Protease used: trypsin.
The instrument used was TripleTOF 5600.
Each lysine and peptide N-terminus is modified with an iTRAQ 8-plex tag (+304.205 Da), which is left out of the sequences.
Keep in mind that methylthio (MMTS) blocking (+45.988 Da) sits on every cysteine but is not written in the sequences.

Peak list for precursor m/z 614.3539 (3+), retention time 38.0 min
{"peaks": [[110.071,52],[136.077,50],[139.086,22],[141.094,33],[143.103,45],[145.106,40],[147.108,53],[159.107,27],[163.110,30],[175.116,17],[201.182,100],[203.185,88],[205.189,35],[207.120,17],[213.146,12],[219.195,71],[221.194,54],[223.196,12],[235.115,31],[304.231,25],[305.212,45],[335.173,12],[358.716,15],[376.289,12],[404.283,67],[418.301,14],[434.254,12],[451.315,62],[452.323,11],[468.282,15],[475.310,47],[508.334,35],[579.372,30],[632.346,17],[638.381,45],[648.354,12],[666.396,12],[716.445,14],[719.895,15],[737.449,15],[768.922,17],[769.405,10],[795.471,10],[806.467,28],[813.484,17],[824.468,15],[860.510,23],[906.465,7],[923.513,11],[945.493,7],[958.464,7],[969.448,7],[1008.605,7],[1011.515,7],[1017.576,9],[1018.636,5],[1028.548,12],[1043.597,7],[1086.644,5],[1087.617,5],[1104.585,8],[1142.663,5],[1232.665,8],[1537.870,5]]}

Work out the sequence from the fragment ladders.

The precursor, m/z 614.3539 with charge state 3+, has neutral mass 1840.040 Da.

With water plus a proton (19.018) as the starting point, the y ladder from the C-terminus reads:
y1 451.315: +432.297 = K(+304.21)
y2 508.334: +57.019 = G
y3 579.372: +71.038 = A
y4 716.445: +137.073 = H
y5 813.484: +97.039 = P
y7 1017.576: +204.092 = a gap consistent with F + G
Final y -> MH+: 823.47 = a gap that this step does not resolve

b series, N-terminal residue first, counted from a proton (1.007):
b1 404.283: +403.276 = V with the terminal +304.21
b2 475.310: +71.027 = A
b3 638.381: +163.071 = Y
b4 737.449: +99.068 = V
b5 824.468: +87.019 = S
b7 1028.548: +204.080 = a gap consistent with F + G

These singly charged ions give only part of the sequence: VAYVS[204.080]PHAGK.

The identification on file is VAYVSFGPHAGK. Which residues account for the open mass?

The gap of 204.080 is FG, calculated 204.090.
Calculated mass 1840.046 Da; observed 1840.040 Da.

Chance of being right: 0.99
Matched peaks: 404.283 [b1], 451.315 [y1], 110.071 [imm. H], 136.077 [imm. Y], 475.310 [b2], 305.212 [intact tag], 638.381 [b3], 508.334 [y2], 579.372 [y3], 806.467 [b5-18], 813.484 [y5], 358.716 [y4^2], 737.449 [b4], 824.468 [b5], 716.445 [y4], 1028.548 [b7], 376.289 [a1], 1017.576 [y7], 1104.585 [y8]